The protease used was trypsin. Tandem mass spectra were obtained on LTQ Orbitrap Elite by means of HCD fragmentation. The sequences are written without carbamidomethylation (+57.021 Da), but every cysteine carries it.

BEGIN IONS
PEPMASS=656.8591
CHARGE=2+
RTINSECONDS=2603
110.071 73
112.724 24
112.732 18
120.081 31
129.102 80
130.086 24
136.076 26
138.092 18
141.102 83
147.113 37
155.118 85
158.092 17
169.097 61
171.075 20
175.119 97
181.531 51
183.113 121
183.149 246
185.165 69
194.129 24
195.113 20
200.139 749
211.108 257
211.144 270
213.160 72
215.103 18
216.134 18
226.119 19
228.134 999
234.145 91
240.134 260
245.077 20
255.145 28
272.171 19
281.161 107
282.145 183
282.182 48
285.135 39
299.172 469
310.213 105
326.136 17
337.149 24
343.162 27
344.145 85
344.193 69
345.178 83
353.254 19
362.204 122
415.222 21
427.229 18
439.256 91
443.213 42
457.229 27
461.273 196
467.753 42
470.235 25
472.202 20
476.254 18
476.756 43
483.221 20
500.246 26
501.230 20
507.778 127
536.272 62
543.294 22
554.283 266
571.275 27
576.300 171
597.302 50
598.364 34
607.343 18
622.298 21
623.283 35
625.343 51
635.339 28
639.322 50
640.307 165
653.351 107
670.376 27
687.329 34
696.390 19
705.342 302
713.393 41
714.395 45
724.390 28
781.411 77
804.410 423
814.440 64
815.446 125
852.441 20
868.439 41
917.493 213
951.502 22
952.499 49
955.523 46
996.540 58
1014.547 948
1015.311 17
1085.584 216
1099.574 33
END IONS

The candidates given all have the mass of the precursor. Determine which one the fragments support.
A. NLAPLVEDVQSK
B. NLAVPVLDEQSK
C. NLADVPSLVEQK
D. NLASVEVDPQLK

It is A, NLAPLVEDVQSK.

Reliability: very strong
Peak labels:
y1: 147.113
y2: 234.145
y3: 362.204
y4: 461.273
y5: 576.300
y6: 705.342
y7: 804.410
y8: 917.493
y9: 1014.547
y9(2+): 507.778
y10: 1085.584
y10(2+): 543.294
b2: 228.134
b3: 299.172
b8: 852.441
y1-H2O: 129.102
y1-NH3: 130.086
y2-H2O: 216.134
y3-H2O: 344.193
y3-NH3: 345.178
y6-H2O: 687.329
y9-H2O: 996.540
b2-NH3: 211.108
b3-H2O: 281.161
b3-NH3: 282.145
a2: 200.139
int. AP-CO: 141.102
int. AP: 169.097
int. PL-CO: 183.149
int. PL: 211.144
int. DV: 215.103
int. ED: 245.077
int. LAP: 282.182
int. PLV: 310.213
int. VED-H2O: 326.136
int. DVQ: 343.162
int. VED: 344.145
int. PLVE: 439.256
int. VEDV: 443.213
int. LVED: 457.229
int. EDVQ: 472.202
int. PLVED: 554.283
int. PLVEDV: 653.351
Probably mixed in: VLFHTDLVNPR, 2+, precursor 655.86. Ions: y1 175.119, b2 213.160, y2 272.171, y5 598.364, y6 713.393, y7 814.440, y8 951.502